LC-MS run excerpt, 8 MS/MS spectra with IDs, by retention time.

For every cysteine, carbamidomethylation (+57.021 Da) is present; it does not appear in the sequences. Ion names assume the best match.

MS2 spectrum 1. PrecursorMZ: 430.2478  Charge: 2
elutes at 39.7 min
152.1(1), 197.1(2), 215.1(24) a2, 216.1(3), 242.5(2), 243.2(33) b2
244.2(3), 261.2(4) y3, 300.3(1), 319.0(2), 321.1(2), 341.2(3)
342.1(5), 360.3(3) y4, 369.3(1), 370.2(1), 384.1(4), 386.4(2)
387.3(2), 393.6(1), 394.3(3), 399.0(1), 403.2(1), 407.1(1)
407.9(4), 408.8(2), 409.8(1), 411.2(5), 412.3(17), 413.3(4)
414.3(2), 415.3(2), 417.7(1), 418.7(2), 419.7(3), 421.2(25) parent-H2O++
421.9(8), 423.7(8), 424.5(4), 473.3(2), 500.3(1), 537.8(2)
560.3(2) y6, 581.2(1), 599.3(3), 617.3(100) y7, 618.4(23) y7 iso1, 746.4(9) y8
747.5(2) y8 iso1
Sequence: LEGSLVGGK
Chance of being right: 95%
Modifications: none
Error: -0.0 ppm

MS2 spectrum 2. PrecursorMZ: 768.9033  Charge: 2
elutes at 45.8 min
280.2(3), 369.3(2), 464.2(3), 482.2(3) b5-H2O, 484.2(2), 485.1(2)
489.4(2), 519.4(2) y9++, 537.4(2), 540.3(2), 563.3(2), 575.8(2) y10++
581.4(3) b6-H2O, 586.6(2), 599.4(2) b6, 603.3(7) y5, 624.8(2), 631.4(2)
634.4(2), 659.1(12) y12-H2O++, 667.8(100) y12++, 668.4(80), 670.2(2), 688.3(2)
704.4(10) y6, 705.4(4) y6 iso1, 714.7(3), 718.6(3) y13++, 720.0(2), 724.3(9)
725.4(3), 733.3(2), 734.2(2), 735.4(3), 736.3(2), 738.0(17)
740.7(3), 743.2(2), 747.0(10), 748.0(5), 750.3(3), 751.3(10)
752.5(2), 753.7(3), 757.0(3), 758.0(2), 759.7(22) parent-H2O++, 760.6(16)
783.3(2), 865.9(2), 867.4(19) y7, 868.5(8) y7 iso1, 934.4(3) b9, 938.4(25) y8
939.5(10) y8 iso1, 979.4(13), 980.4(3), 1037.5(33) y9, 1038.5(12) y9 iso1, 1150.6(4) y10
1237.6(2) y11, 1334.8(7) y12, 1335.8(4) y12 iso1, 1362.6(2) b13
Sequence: TTPSIVAYTNKGER
Chance of being right: 99%
Modifications: none
Error: -1.5 ppm

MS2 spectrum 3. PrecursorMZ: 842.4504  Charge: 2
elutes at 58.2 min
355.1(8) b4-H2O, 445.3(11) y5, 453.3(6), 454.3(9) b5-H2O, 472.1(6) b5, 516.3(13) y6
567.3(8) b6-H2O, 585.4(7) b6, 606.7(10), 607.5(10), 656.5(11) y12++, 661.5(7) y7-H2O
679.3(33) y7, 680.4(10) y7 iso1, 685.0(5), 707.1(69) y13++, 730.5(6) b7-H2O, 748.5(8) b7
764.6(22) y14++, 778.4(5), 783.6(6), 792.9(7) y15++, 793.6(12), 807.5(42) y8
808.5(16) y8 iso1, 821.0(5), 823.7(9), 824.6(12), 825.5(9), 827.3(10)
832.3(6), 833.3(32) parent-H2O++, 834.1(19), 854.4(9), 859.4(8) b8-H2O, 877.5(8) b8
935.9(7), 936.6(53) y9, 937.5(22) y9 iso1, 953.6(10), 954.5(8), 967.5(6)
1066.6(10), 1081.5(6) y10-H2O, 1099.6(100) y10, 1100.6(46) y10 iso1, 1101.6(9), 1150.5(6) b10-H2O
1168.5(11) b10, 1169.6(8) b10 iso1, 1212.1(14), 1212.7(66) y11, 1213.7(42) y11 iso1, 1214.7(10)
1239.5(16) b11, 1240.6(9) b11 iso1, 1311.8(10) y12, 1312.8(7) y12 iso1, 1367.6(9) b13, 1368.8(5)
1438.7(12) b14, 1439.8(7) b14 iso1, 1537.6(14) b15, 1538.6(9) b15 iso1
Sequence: VGDTVLYEKYAGAAVK
Chance of being right: 99%
Modifications: none
Error: -1.0 ppm

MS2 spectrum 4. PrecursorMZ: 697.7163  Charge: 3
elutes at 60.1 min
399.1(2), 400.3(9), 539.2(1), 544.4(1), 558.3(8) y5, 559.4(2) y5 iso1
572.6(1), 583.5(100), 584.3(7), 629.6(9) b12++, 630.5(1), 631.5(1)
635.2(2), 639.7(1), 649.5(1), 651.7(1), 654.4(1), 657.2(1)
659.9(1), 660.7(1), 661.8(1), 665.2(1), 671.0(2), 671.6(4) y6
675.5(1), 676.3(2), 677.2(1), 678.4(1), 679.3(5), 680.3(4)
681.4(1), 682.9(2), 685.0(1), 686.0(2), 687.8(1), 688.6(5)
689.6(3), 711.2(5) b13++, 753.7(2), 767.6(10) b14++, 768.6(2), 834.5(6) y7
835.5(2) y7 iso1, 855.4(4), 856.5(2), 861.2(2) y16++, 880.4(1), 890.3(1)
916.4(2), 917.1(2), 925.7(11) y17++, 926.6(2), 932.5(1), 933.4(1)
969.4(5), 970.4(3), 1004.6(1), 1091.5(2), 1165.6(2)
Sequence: IKEAESKTISGLYIPENAK
Chance of being right: 98%
Modifications: none
Error: +0.5 ppm

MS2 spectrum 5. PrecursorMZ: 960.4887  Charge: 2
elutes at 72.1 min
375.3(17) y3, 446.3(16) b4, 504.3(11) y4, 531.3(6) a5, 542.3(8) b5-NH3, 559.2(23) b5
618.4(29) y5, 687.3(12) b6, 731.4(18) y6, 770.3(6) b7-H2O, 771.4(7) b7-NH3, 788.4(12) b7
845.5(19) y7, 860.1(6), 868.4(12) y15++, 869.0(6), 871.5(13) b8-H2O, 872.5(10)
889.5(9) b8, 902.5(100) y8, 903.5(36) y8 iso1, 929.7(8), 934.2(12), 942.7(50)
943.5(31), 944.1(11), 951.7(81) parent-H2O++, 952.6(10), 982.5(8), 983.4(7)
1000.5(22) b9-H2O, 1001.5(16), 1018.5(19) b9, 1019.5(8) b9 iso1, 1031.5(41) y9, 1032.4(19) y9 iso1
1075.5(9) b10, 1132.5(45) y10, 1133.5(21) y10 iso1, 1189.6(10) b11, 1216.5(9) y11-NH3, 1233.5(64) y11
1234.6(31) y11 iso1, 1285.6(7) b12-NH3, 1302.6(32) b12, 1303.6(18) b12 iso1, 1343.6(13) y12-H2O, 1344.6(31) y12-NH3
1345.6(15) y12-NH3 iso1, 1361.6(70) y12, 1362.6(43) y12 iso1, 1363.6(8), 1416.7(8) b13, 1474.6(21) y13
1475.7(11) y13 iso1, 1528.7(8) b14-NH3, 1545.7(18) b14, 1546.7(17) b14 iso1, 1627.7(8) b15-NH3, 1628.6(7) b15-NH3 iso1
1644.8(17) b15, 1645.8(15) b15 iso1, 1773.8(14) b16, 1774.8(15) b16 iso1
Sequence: AINFIQTTEGNLNEVEK
Chance of being right: 99%
Modifications: none
Error: -0.4 ppm

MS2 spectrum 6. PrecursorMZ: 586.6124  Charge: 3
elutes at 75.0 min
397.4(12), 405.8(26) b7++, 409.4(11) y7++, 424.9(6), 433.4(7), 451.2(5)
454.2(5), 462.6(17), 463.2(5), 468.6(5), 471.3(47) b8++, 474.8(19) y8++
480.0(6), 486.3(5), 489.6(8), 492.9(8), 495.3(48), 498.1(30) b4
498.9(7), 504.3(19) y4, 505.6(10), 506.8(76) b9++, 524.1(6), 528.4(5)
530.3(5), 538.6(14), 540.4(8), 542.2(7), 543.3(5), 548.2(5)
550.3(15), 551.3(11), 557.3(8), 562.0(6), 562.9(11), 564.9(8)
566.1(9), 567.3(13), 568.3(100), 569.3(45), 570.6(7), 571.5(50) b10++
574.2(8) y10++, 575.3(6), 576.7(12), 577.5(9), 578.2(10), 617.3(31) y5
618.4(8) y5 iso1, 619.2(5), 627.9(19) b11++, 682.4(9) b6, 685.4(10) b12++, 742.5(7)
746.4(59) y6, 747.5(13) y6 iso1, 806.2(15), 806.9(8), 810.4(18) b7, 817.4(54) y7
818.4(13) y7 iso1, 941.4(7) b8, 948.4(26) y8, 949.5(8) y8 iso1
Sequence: NMHDLAQMAEIDLEK
Chance of being right: 99%
Modifications: none
Error: +1.7 ppm

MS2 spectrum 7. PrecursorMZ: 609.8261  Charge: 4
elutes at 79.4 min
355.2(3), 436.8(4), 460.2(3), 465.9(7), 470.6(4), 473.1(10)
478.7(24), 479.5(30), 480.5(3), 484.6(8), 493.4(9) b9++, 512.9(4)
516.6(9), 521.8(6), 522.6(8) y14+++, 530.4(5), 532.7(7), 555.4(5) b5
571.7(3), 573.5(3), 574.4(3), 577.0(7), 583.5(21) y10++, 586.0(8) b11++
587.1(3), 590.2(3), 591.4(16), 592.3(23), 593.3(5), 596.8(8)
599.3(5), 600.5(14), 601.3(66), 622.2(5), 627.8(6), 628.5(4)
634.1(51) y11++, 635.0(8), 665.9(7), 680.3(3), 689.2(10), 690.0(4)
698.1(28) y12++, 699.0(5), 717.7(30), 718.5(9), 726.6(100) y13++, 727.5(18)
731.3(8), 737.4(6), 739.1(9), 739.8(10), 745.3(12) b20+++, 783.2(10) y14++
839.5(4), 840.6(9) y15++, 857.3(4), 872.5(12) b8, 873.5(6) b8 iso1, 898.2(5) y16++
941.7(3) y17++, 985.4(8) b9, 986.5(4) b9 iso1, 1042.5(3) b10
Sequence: VKLTISDDLGQTTLEVFKEDGK
Chance of being right: 98%
Modifications: none
Error: -1.7 ppm

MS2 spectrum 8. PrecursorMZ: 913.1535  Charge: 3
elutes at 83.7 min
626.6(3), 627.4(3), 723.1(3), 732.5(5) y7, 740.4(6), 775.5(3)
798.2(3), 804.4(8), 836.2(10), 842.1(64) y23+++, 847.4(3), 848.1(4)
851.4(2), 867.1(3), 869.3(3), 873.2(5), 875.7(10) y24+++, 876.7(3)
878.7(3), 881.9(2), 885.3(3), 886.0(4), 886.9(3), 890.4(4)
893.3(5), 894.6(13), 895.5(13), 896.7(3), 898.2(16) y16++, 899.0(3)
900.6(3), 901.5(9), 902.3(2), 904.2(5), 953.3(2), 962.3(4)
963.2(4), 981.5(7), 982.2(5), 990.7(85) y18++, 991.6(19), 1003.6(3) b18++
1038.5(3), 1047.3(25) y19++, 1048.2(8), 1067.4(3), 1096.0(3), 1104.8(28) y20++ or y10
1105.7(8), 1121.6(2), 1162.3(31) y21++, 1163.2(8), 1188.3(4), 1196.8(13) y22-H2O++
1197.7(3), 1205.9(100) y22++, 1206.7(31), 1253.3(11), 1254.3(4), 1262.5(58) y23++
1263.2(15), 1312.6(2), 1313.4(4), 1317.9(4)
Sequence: LTISDDLGQTTLEVFKEDGKTLVSK
Chance of being right: 99%
Modifications: none
Error: -1.7 ppm

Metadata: Biological source: Borreliella burgdorferi. Sample conditions: run type: fraction series; strain: B31-5A4; material: cell lysate; medium: BSK-II medium; extract: glycerol gradient 10-40% fraction; fraction: fraction 2. enzyme=trypsin. Which instrument and fragmentation? LTQ Orbitrap Velos and CID. MS2 resolution: low (0.5 m/z tolerance).